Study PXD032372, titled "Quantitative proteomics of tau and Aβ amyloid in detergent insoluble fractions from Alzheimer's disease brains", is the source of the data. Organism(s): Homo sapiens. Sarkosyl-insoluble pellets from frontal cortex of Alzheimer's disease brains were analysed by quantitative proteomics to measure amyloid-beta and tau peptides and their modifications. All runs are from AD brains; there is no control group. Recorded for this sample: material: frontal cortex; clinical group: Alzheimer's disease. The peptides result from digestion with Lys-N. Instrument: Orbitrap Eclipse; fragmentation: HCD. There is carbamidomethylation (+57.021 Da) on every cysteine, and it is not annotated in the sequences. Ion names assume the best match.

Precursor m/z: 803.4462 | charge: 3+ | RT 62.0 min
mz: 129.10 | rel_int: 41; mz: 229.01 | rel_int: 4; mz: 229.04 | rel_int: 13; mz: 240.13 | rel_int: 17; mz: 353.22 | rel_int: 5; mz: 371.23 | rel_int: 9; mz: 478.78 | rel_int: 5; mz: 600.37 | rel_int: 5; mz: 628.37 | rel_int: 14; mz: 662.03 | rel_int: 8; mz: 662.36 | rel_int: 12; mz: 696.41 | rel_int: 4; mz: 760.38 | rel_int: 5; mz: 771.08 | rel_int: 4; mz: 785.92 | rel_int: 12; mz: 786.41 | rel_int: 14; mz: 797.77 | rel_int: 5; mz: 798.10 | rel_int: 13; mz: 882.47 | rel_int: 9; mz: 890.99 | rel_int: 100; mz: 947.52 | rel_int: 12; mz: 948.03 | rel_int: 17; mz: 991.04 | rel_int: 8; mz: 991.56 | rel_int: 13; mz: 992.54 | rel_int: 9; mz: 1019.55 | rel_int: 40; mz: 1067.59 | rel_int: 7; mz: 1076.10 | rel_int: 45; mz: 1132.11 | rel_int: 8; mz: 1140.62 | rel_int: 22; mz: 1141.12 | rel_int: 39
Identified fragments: y(15)++ at 890.99; y(19)++ at 1076.10; y(18)++ at 1019.55; y(20)++ 13C at 1141.12; y(20)++ at 1140.62; b(2)-H2O at 240.13; y(16)++ 13C at 948.03; b(6) at 628.37; y(13)++ at 785.92; y(16)++ at 947.52; b(3) at 371.23; y(15)-NH3++ at 882.47; y(17)++ at 991.04; y(20)-NH3++ at 1132.11; y(19)-NH3++ at 1067.59; b(3)-H2O at 353.22; p-NH3+++ at 797.77; a(6) at 600.37
Top hit: KELGSLPLPLSTSEQRQQRLQ (90%)
Modifications: none | Elemental formula: C103H178N32O34 | Theoretical neutral mass: 2407.3183 Da | Error: -0.6 ppm | Explained intensity: 72% | Backbone bonds with an ion: 7 of 20 | Protein: Syntaxin-12 (STX12, Q86Y82) | Location: 82-102 | Observed mass: 2407.317 Da | Order not shown by the fragments: P7-L8, P9-Q21